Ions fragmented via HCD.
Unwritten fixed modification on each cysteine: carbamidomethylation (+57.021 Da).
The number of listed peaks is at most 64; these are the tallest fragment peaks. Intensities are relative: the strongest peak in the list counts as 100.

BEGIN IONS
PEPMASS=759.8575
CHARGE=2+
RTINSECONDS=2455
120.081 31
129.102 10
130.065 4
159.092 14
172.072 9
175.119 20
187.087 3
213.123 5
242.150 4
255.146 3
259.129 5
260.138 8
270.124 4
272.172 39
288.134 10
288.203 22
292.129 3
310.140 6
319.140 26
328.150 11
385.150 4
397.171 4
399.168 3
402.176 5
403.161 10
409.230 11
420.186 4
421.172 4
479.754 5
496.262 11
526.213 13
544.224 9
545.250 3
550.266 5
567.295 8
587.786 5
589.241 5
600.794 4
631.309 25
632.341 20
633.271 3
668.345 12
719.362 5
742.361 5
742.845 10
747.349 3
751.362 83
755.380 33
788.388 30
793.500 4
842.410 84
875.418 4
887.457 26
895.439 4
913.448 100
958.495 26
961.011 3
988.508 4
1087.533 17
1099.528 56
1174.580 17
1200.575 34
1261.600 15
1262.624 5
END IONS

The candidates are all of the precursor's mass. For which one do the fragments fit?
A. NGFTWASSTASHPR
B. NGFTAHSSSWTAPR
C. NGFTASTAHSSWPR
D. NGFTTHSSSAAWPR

Result: A, NGFTWASSTASHPR. Match counts for b and y ions: 16 for A, 9 for B, 9 for C and 9 for D.

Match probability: 99%
Assigned peaks: 120.081 (immonium F) | 159.092 (immonium W) | 172.072 (b2) | 175.119 (y1) | 255.146 (y2-NH3) | 260.138 (internal-TW-CO) | 270.124 (internal-TW-H2O) | 272.172 (y2) | 288.134 (internal-TW) | 319.140 (b3) | 402.176 (b4-H2O) | 403.161 (b4-NH3) | 409.230 (y3) | 420.186 (b4) | 496.262 (y4) | 550.266 (y10++) | 567.295 (y5) | 589.241 (b5-NH3) | 600.794 (y11++) | 668.345 (y6) | 755.380 (y7) | 842.410 (y8) | 895.439 (y9-H2O) | 913.448 (y9) | 1099.528 (y10) | 1200.575 (y11)